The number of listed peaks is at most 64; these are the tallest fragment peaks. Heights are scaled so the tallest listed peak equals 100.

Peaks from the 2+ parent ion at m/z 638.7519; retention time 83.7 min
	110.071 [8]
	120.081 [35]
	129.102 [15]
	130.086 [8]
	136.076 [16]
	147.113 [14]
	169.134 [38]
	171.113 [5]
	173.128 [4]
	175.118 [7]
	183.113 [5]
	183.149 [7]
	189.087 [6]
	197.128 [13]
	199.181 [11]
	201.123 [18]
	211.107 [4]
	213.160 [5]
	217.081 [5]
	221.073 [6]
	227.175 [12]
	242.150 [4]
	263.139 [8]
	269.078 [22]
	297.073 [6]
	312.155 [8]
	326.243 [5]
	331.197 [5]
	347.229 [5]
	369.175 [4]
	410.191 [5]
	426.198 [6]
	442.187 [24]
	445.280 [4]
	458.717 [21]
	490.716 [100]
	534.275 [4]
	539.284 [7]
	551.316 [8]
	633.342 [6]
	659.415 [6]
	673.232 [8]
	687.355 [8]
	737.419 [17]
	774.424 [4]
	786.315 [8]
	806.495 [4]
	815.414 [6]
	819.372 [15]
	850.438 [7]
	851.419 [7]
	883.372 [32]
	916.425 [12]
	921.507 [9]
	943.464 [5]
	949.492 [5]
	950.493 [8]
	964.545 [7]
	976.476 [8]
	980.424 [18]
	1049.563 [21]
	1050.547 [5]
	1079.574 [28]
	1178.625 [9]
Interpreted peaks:
147.113	y1 +K
673.232	y5
786.315	y6 +L
883.372	y7 +P
442.187	y7^2
980.424	y8 +P
490.716	y8^2
297.073	b2 +FC[Methylthio]
129.102	y1-H2O
130.086	y1-NH3
819.372	y7-CH4SO
410.191	y7-CH4SO^2
916.425	y8-CH4SO
458.717	y8-CH4SO^2
269.078	a2
120.081	Imm-F
Sequence: FC[Methylthio]PPLC[Methylthio]TM[Oxidation]EK
Conf.: 99%
PTMs: methylthio (MMTS) blocking on C2, methylthio (MMTS) blocking on C6 and oxidation on M8
Calculated mass: 1275.4830 Da
Explained intensity: 46%
Bonds covered: 5 of 9
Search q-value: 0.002
Order taken from the database: F1-C2, C6-E9

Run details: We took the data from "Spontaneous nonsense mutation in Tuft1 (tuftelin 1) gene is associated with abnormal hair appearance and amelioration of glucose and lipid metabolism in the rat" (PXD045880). The sample was prepared from Rattus norvegicus. The proteins underwent trypsin digestion. MS/MS on Orbitrap Exploris 480, fragmentation by HCD.